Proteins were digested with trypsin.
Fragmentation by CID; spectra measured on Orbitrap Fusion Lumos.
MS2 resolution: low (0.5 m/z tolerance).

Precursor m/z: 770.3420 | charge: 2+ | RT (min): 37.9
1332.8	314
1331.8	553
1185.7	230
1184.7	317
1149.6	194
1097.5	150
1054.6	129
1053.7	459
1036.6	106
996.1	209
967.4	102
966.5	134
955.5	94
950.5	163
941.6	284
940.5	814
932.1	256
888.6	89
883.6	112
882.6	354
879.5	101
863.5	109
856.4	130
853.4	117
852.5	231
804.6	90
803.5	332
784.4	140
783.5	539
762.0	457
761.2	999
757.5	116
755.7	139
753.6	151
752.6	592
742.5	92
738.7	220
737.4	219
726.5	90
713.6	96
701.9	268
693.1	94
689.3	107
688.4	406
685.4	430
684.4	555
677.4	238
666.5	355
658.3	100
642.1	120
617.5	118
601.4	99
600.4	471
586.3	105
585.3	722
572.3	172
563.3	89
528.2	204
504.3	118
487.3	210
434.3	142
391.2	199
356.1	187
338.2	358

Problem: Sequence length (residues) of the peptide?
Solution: Its length is 14 residues.

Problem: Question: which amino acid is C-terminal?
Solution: It is arginine (R).

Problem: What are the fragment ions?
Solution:
* 434.3 = y4
* 563.3 = y5 +E
* 950.5 = y8 +SWN
* 1097.5 = y9 +M(ox)
* 642.1 = y11^2 +GQ
* 572.3 = b6-H2O
* 677.4 = y6 or b7
* 863.5 = y7 or b8
* 761.2 = parent-H2O^2

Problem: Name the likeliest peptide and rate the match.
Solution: GLSGQM(ox)SWNEGAMR (0.99)